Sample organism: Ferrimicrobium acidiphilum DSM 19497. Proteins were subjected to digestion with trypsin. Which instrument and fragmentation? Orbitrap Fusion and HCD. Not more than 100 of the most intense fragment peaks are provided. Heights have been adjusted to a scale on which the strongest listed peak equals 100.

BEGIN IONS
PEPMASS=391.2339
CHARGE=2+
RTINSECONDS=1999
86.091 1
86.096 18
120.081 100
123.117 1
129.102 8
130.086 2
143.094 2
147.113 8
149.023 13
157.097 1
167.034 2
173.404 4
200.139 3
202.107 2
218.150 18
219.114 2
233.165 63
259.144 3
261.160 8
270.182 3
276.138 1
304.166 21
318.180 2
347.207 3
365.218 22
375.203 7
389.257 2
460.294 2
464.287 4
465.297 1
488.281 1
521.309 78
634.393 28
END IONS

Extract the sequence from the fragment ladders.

The 2+ precursor at m/z 391.2339 corresponds to a neutral mass of 780.453 Da.

Reading from the C-terminal end, the y series starts at water plus a proton (19.018):
y1 147.113: +128.095 = K
y2 218.150: +71.037 = A
y3 365.218: +147.068 = F
y4 464.287: +99.069 = V
y5 521.309: +57.022 = G
y6 634.393: +113.084 = L/I
From the final y ion to the full peptide (MH+): 147.07 = F

b series, N-terminal residue first, counted from a proton (1.007):
b2 261.160: +260.153 = tentatively F + L/I, order unknown
b3 318.180: +57.020 = G

Calculated mass 780.453 Da; matched peptide FLGVFAK. The mass differences alone cannot distinguish L from I.

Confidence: very strong, 99%
Peak assignments:
* 147.113 = y1 +K
* 218.150 = y2 +A
* 365.218 = y3 +F
* 464.287 = y4 +V
* 521.309 = y5 +G
* 634.393 = y6 +L
* 261.160 = b2 +FL
* 318.180 = b3 +G
* 129.102 = y1-H2O
* 130.086 = y1-NH3
* 200.139 = y2-H2O
* 347.207 = y3-H2O
* 233.165 = a2
* 157.097 = internal GV
* 219.114 = internal FA
* 270.182 = internal LGV
* 304.166 = internal GVF
* 375.203 = internal GVFA
* 86.096 = immonium L/I
* 120.081 = immonium F